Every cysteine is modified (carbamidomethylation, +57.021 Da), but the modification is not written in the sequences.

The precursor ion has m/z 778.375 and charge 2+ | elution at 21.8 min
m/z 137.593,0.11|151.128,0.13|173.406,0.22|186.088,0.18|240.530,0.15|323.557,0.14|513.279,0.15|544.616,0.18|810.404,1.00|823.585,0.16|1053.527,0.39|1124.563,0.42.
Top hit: GQVM(ox)AGSVPSTSQYK
Estimated probability: 0.90
Other candidates: none found
Modifications: oxidation on M4; Formula: C65H106N18O24S; Monoisotopic mass: 1554.7348 Da; Explained intensity: 62%; Cleavages seen: 4 of 14; Species: Ferrimicrobium acidiphilum; Observed mass: 1554.735 Da; Cleavage: one end was not made by the enzyme
Identified fragments: b2 (186.088), y7 (810.404), y10 (1053.527), y11 (1124.563)

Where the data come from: The sample analysed here came from Ferrimicrobium acidiphilum DSM 19497. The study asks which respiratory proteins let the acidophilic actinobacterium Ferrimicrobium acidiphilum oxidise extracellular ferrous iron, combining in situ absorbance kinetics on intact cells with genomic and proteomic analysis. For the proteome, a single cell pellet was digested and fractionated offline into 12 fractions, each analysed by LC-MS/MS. Proteins were subjected to digestion with trypsin. Fragmentation was carried out by HCD, with Orbitrap Fusion as the instrument.